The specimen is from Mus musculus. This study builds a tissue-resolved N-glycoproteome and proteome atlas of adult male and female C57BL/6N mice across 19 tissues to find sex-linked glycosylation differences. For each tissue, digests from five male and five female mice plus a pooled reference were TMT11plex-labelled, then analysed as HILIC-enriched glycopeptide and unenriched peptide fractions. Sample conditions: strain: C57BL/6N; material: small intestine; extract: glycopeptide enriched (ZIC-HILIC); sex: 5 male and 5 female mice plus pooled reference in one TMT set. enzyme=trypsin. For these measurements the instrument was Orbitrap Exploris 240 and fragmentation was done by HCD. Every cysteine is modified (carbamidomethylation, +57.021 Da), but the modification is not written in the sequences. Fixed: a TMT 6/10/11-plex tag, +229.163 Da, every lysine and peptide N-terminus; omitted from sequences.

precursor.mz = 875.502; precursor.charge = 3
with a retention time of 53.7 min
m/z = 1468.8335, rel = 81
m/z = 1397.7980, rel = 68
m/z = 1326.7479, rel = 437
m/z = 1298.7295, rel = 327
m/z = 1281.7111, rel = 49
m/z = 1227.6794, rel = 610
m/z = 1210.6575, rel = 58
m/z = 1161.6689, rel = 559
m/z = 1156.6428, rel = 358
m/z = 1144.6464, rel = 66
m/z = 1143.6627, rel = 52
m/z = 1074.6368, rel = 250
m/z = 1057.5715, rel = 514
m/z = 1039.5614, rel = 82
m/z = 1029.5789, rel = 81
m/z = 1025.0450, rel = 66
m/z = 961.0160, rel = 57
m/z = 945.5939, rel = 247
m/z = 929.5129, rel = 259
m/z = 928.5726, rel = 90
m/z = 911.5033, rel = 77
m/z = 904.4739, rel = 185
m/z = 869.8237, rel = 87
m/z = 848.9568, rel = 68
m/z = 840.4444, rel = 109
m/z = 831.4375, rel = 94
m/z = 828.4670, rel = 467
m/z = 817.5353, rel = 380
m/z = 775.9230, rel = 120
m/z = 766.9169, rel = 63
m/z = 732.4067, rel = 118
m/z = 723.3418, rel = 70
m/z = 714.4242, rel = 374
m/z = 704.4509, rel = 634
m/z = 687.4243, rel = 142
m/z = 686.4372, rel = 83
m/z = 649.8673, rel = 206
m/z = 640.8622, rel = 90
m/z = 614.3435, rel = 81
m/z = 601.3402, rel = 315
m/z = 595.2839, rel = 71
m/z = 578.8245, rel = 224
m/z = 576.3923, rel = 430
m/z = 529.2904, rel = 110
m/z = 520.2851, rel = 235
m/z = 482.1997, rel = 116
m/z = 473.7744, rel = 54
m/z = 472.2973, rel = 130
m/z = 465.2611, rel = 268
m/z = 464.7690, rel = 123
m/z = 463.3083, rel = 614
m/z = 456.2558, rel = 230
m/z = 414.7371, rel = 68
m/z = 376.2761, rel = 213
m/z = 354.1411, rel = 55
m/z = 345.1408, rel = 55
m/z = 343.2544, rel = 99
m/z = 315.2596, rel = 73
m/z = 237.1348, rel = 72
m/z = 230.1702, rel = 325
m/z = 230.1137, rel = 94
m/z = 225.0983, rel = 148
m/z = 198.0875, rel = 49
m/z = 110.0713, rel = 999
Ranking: {"IEELNTQVAVHSEQIQISK": "99%"}
Modified residues: only the fixed ones
Bond coverage: 18 of 18
Source protein: Keratin, type I cytoskeletal 19 (Krt19, P19001)
Protein's organism: Mus musculus
Observed mass: 2623.484 Da
Order taken from the database: none
Peak annotations:
110.0713: imm H
225.0983: internal HS
230.1137: internal TQ
230.1702: intact tag
237.1348: internal VH
315.2596: a1
343.2544: b1
345.1408: internal SEQ
354.1411: internal HSE
376.2761: y1
463.3083: y2
472.2973: b2
482.1997: internal HSEQ
576.3923: y3
601.3402: b3
640.8622: y9-H2O 2+
649.8673: y9 2+
686.4372: y4-H2O
687.4243: y4-NH3
704.4509: y4
714.4242: b4
732.4067: b11 2+
766.9169: b12-H2O 2+
775.9230: b12 2+
817.5353: y5
828.4670: b5
831.4375: b13-H2O 2+
840.4444: b13 2+
869.8237: prec-NH3 3+
904.4739: b14 2+
911.5033: b6-H2O
928.5726: y6-NH3
929.5129: b6
945.5939: y6
961.0160: b15 2+
1025.0450: b16 2+
1029.5789: a7
1039.5614: b7-H2O
1057.5715: b7
1074.6368: y7
1143.6627: y8-H2O
1144.6464: y8-NH3
1156.6428: b8
1161.6689: y8
1210.6575: b9-NH3
1227.6794: b9
1281.7111: y9-NH3
1298.7295: y9
1326.7479: b10
1397.7980: y10
1468.8335: y11